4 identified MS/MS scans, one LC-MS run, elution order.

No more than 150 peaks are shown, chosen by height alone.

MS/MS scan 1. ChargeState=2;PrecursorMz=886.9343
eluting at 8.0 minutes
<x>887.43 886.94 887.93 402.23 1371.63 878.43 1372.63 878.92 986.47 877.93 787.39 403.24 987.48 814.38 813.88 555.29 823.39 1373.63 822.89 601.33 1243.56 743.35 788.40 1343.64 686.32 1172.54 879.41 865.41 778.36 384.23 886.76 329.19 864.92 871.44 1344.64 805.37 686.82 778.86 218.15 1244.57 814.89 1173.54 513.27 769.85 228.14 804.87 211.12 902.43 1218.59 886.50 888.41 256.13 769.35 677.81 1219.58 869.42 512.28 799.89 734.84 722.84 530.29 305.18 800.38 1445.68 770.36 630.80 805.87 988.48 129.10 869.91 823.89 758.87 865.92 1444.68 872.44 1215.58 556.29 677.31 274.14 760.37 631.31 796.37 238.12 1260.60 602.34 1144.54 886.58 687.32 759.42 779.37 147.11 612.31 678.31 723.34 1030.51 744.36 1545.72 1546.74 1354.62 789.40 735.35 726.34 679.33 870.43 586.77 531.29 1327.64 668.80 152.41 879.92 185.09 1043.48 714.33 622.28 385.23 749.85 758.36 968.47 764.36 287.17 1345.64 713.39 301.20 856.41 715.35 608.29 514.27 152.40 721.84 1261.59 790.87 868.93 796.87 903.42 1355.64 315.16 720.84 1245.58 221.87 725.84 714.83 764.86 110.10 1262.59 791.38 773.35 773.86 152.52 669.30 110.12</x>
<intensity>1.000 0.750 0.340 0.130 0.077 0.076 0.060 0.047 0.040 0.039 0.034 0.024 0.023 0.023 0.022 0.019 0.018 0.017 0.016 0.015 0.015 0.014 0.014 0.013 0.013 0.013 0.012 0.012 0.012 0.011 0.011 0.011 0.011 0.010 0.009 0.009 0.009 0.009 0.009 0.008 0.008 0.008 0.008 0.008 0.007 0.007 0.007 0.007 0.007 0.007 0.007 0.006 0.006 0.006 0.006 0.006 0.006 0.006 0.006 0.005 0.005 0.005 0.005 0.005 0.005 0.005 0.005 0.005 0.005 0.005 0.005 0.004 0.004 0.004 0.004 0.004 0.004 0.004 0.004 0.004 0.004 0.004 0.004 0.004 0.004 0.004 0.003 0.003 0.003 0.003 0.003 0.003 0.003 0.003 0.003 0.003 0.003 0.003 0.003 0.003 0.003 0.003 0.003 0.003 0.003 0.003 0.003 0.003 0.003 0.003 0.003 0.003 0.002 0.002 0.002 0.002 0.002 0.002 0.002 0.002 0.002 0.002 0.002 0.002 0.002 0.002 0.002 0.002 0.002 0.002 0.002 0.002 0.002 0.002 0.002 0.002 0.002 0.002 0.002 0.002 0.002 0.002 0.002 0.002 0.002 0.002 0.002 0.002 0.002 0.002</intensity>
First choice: ARTPEGMKDGEAQPSAK
Reliability: 99%
Also possible: -
Intensity explained: 93%
Source protein: Efflux transporter, RND family, MFP subunit (Amuc_2041, B2UP80)
Fragment assignments:
m/z 147.11: y1
m/z 218.15: y2
m/z 305.18: y3
m/z 402.23: y4
m/z 530.29: y5
m/z 601.33: y6
m/z 787.39: y8
m/z 902.43: y9
m/z 1030.51: y10
m/z 1218.59: y12
m/z 1444.68: y14
m/z 722.84: y14++
m/z 1545.72: y15
m/z 773.35: y15++
m/z 228.14: b2
m/z 329.19: b3
m/z 555.29: b5
m/z 612.31: b6
m/z 743.35: b7
m/z 871.44: b8
m/z 986.47: b9
m/z 1043.48: b10
m/z 1172.54: b11
m/z 586.77: b11++
m/z 1243.56: b12
m/z 622.28: b12++
m/z 1371.63: b13
m/z 686.32: b13++
m/z 734.84: b14++
m/z 778.36: b15++
m/z 813.88: b16++
m/z 129.10: y1-H2O
m/z 287.17: y3-H2O
m/z 384.23: y4-H2O
m/z 512.28: y5-H2O
m/z 513.27: y5-NH3
m/z 1144.54: y11-NH3
m/z 714.33: y14-NH3++
m/z 764.36: y15-H2O++
m/z 211.12: b2-NH3
m/z 968.47: b9-H2O
m/z 1354.62: b13-NH3
m/z 677.31: b13-H2O++
m/z 677.81: b13-NH3++
m/z 725.84: b14-H2O++
m/z 769.35: b15-H2O++
m/z 769.85: b15-NH3++
m/z 804.87: b16-H2O++
m/z 805.37: b16-NH3++
m/z 301.20: a3
m/z 715.35: a7
m/z 1215.58: a12
m/z 1343.64: a13
m/z 877.93: precursor-H2O++
m/z 878.43: precursor-NH3++
m/z 886.94: precursor++
m/z 185.09: PS internal
m/z 238.12: PSA-H2O internal
m/z 256.13: PSA internal
m/z 385.23: y4-H2O 13C
m/z 403.24: y4 13C
m/z 514.27: y5-NH3 13C
m/z 556.29: b5 13C
m/z 602.34: y6 13C
m/z 678.31: b13-NH3++ 13C
m/z 686.82: b13++ 13C
m/z 687.32: b13++ 13C2
m/z 723.34: y14++ 13C
m/z 735.35: b14++ 13C
m/z 744.36: b7 13C
m/z 764.86: y15-H2O++ 13C
m/z 770.36: b15-NH3++ 13C
m/z 773.86: y15++ 13C
m/z 778.86: b15++ 13C
m/z 779.37: b15++ 13C2
m/z 788.40: y8 13C
m/z 789.40: y8 13C2
m/z 805.87: b16-NH3++ 13C
m/z 814.38: b16++ 13C
m/z 814.89: b16++ 13C2
m/z 872.44: b8 13C
m/z 878.92: precursor-NH3++ 13C
m/z 887.43: precursor++ 13C
m/z 887.93: precursor++ 13C2
m/z 903.42: y9 13C
m/z 987.48: b9 13C
m/z 988.48: b9 13C2
m/z 1173.54: b11 13C
m/z 1219.58: y12 13C
m/z 1244.57: b12 13C
m/z 1344.64: a13 13C
m/z 1345.64: a13 13C2
m/z 1372.63: b13 13C
m/z 1373.63: b13 13C2
m/z 1445.68: y14 13C

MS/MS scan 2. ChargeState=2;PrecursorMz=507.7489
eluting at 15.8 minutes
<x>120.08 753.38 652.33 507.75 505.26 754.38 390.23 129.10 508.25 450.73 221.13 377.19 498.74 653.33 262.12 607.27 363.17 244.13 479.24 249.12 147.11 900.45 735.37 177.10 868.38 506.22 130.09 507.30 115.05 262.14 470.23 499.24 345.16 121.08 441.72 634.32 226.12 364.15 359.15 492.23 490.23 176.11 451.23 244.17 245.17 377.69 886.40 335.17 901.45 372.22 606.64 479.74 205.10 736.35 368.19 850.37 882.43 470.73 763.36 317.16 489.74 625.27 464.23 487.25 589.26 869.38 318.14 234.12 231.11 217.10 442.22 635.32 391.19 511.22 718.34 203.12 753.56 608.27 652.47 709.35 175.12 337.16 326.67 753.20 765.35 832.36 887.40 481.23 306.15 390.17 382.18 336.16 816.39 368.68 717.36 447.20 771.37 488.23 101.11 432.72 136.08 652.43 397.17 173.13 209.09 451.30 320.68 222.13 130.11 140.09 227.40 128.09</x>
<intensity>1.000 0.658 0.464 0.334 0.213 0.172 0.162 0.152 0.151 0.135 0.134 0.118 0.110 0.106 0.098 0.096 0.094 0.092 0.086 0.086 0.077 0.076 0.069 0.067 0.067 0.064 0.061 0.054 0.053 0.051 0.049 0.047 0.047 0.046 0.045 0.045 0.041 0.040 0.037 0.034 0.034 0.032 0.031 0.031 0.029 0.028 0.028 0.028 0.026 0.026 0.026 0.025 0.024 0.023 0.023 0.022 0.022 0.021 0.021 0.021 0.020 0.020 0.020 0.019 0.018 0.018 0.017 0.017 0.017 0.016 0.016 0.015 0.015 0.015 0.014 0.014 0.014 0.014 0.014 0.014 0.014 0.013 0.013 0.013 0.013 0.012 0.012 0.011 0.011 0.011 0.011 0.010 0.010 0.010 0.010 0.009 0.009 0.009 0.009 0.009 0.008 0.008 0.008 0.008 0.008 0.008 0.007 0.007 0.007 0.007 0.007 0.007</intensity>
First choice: GGFTFDKDK
Reliability: 99%
Also possible: -
Intensity explained: 84%
Source protein: Carboxyl-terminal protease (Amuc_1631, B2UM07)
Fragment assignments:
m/z 147.11: y1
m/z 390.23: y3
m/z 505.26: y4
m/z 652.33: y5
m/z 326.67: y5++
m/z 753.38: y6
m/z 377.19: y6++
m/z 900.45: y7
m/z 450.73: y7++
m/z 479.24: y8++
m/z 115.05: b2
m/z 262.12: b3
m/z 363.17: b4
m/z 868.38: b8
m/z 129.10: y1-H2O
m/z 130.09: y1-NH3
m/z 244.13: y2-H2O
m/z 372.22: y3-H2O
m/z 487.25: y4-H2O
m/z 488.23: y4-NH3
m/z 634.32: y5-H2O
m/z 735.37: y6-H2O
m/z 736.35: y6-NH3
m/z 368.19: y6-H2O++
m/z 882.43: y7-H2O
m/z 441.72: y7-H2O++
m/z 470.23: y8-H2O++
m/z 345.16: b4-H2O
m/z 850.37: b8-H2O
m/z 234.12: a3
m/z 335.17: a4
m/z 498.74: precursor-H2O++
m/z 507.75: precursor++
m/z 177.10: GF-CO internal
m/z 205.10: GF internal
m/z 221.13: FT-CO internal
m/z 231.11: FT-H2O internal
m/z 249.12: FT internal
m/z 306.15: GFT internal
m/z 359.15: DKD internal
m/z 364.15: TFD internal
m/z 511.22: FTFD internal
m/z 101.11: immonium K
m/z 120.08: immonium F
m/z 121.08: immonium F 13C
m/z 130.11: y1-H2O 13C
m/z 377.69: y6++ 13C
m/z 451.23: y7++ 13C
m/z 470.73: y8-H2O++ 13C
m/z 479.74: y8++ 13C
m/z 499.24: precursor-H2O++ 13C
m/z 508.25: precursor++ 13C
m/z 653.33: y5 13C
m/z 754.38: y6 13C
m/z 869.38: b8 13C
m/z 901.45: y7 13C

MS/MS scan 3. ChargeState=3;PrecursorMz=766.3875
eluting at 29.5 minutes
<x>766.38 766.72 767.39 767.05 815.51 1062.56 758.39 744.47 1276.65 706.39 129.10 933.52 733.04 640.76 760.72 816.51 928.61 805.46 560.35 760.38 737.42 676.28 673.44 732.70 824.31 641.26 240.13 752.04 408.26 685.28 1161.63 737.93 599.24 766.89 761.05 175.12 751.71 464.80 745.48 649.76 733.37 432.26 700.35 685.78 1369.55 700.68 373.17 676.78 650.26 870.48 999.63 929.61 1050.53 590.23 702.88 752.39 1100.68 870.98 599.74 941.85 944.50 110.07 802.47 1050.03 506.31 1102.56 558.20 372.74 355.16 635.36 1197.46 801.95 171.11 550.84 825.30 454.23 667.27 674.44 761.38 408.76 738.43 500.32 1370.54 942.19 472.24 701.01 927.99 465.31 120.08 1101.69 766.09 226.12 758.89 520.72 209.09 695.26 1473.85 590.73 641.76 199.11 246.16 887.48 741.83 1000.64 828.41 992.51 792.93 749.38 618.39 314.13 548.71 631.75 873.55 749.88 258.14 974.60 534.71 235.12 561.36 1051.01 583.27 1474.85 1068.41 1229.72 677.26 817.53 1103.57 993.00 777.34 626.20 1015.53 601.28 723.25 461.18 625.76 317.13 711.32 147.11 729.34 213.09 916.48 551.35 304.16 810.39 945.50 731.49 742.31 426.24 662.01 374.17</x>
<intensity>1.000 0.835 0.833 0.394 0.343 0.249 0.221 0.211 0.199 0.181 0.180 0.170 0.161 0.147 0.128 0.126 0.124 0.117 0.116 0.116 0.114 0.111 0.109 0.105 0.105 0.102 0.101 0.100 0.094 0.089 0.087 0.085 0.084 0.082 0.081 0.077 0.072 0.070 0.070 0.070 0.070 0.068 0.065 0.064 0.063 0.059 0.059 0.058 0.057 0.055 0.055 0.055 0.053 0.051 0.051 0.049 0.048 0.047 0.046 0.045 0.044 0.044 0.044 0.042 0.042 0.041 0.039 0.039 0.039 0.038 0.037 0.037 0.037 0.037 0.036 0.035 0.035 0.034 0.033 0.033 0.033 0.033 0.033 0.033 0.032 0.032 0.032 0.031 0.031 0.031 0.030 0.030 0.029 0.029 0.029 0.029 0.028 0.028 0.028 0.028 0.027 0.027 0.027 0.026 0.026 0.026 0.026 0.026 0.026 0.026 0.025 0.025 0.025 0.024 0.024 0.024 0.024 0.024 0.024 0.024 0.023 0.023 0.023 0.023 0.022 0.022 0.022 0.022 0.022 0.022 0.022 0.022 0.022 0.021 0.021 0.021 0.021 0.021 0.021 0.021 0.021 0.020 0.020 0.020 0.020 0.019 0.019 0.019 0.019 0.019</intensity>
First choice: TPDEDHEPFETAIAAIKKER
Reliability: 99%
Also possible: -
Intensity explained: 64%
Source protein: Pyruvate, phosphate dikinase (Amuc_1974, B2UNS1)
Fragment assignments:
m/z 175.12: y1
m/z 304.16: y2
m/z 432.26: y3
m/z 560.35: y4
m/z 673.44: y5
m/z 744.47: y6
m/z 372.74: y6++
m/z 815.51: y7
m/z 408.26: y7++
m/z 464.80: y8++
m/z 999.63: y9
m/z 500.32: y9++
m/z 1100.68: y10
m/z 550.84: y10++
m/z 1229.72: y11
m/z 1473.85: y13
m/z 737.42: y13++
m/z 801.95: y14++
m/z 870.48: y15++
m/z 927.99: y16++
m/z 992.51: y17++
m/z 662.01: y17+++
m/z 1050.03: y18++
m/z 700.35: y18+++
m/z 732.70: y19+++
m/z 199.11: b2
m/z 314.13: b3
m/z 558.20: b5
m/z 695.26: b6
m/z 824.31: b7
m/z 461.18: b8++
m/z 534.71: b9++
m/z 1197.46: b10
m/z 599.24: b10++
m/z 649.76: b11++
m/z 1369.55: b12
m/z 685.28: b12++
m/z 741.83: b13++
m/z 777.34: b14++
m/z 792.93: y14-H2O++
m/z 677.26: b6-H2O
m/z 590.23: b10-H2O++
m/z 640.76: b11-H2O++
m/z 676.28: b12-H2O++
m/z 171.11: a2
m/z 667.27: a6
m/z 760.38: precursor-H2O+++
m/z 766.38: precursor+++
m/z 213.09: PD internal
m/z 240.13: KE-H2O internal
m/z 258.14: KE internal
m/z 374.17: EPF internal
m/z 110.07: immonium H
m/z 120.08: immonium F
m/z 408.76: y7++ 13C
m/z 465.31: y8++ 13C
m/z 551.35: y10++ 13C
m/z 561.36: y4 13C
m/z 590.73: b10-H2O++ 13C
m/z 599.74: b10++ 13C
m/z 641.26: b11-H2O++ 13C
m/z 641.76: b11-H2O++ 13C2
m/z 650.26: b11++ 13C
m/z 674.44: y5 13C
m/z 676.78: b12-H2O++ 13C
m/z 685.78: b12++ 13C
m/z 700.68: y18+++ 13C
m/z 701.01: y18+++ 13C2
m/z 733.04: y19+++ 13C
m/z 733.37: y19+++ 13C2
m/z 737.93: y13++ 13C
m/z 738.43: y13++ 13C2
m/z 745.48: y6 13C
m/z 760.72: precursor-H2O+++ 13C
m/z 761.05: precursor-H2O+++ 13C2
m/z 761.38: precursor-H2O+++ 13C3
m/z 766.72: precursor+++ 13C
m/z 767.05: precursor+++ 13C2
m/z 816.51: y7 13C
m/z 825.30: b7 13C
m/z 870.98: y15++ 13C
m/z 993.00: y17++ 13C
m/z 1000.64: y9 13C
m/z 1050.53: y18++ 13C
m/z 1101.69: y10 13C
m/z 1370.54: b12 13C
m/z 1474.85: y13 13C
Another precursor seems to contribute: VNCISAGPMQTLAAR, charge 2, m/z 766.39; its peaks: y2 246.16, b3 317.13, y8 887.48, y9 944.50, y10 1015.53

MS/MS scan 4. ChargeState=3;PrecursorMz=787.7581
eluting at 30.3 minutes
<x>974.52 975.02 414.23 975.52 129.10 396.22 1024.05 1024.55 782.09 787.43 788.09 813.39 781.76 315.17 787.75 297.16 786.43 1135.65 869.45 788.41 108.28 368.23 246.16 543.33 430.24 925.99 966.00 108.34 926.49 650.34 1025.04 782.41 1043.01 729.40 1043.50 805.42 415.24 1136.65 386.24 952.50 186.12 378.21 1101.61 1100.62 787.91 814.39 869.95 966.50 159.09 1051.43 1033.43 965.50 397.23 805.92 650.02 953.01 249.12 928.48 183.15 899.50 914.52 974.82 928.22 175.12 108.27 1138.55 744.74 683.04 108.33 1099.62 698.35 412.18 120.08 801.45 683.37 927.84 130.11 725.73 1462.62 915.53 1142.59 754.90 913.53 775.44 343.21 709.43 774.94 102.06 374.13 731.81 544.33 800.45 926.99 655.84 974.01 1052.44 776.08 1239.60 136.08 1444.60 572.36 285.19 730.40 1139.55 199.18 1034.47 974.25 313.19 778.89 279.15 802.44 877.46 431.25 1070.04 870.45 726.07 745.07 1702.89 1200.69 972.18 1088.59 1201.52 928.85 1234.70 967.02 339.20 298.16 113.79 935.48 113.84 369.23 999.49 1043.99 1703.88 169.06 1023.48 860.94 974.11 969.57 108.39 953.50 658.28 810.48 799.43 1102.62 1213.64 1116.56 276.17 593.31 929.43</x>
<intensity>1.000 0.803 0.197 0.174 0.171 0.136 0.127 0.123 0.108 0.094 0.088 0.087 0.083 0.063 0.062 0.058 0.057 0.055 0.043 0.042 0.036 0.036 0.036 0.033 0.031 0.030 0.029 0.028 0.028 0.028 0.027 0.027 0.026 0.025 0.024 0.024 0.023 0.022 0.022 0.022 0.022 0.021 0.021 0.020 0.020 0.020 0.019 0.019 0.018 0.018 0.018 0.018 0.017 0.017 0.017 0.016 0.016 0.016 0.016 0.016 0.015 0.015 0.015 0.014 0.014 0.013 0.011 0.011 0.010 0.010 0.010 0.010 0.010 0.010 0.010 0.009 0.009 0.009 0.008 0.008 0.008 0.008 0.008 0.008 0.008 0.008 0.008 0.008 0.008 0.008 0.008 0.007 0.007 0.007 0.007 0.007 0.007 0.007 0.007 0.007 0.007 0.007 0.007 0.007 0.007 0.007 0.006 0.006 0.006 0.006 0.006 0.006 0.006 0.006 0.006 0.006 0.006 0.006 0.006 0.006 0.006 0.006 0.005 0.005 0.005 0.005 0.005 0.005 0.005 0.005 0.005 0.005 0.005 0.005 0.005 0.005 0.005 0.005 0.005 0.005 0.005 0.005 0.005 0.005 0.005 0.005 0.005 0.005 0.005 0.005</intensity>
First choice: EGKVPLQTLRTPIDYGFAEAR
Reliability: 99%
Also possible: -
Intensity explained: 71%
Source protein: Small ribosomal subunit protein uS3 (rpsC, B2UMT3)
Fragment assignments:
m/z 175.12: y1
m/z 246.16: y2
m/z 593.31: y5
m/z 297.16: y5++
m/z 813.39: y7
m/z 1138.55: y10
m/z 1239.60: y11
m/z 698.35: y12++
m/z 754.90: y13++
m/z 805.42: y14++
m/z 869.45: y15++
m/z 925.99: y16++
m/z 974.52: y17++
m/z 1024.05: y18++
m/z 683.04: y18+++
m/z 725.73: y19+++
m/z 315.17: b3
m/z 414.23: b4
m/z 774.94: b14++
m/z 860.94: y15-NH3++
m/z 966.00: y17-NH3++
m/z 169.06: b2-H2O
m/z 396.22: b4-H2O
m/z 102.06: a1
m/z 386.24: a4
m/z 781.76: precursor-H2O+++
m/z 787.75: precursor+++
m/z 186.12: GK internal
m/z 285.19: GKV internal
m/z 339.20: PLQ internal
m/z 709.43: PLQTLR internal
m/z 120.08: immonium F
m/z 136.08: immonium Y
m/z 397.23: b4-H2O 13C
m/z 415.24: b4 13C
m/z 683.37: y18+++ 13C
m/z 726.07: y19+++ 13C
m/z 782.09: precursor-H2O+++ 13C
m/z 788.09: precursor+++ 13C
m/z 805.92: y14++ 13C
m/z 814.39: y7 13C
m/z 869.95: y15++ 13C
m/z 870.45: y15++ 13C2
m/z 926.49: y16++ 13C
m/z 926.99: y16++ 13C2
m/z 966.50: y17-NH3++ 13C
m/z 975.02: y17++ 13C
m/z 975.52: y17++ 13C2
m/z 1024.55: y18++ 13C
m/z 1139.55: y10 13C
Another precursor seems to contribute: EFSEDERSAPAGGELGWISPAR, charge 3, m/z 787.71; its peaks: y3 343.21, y4 430.24, y5 543.33, y6 729.40, y7 786.43, b9 1051.43, y11 1142.59, b14 1462.62

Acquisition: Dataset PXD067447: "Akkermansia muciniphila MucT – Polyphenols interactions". Organism: Akkermansia muciniphila ATCC BAA-835. Digest: trypsin. Note that the data were acquired on Orbitrap Exploris 480 with HCD fragmentation.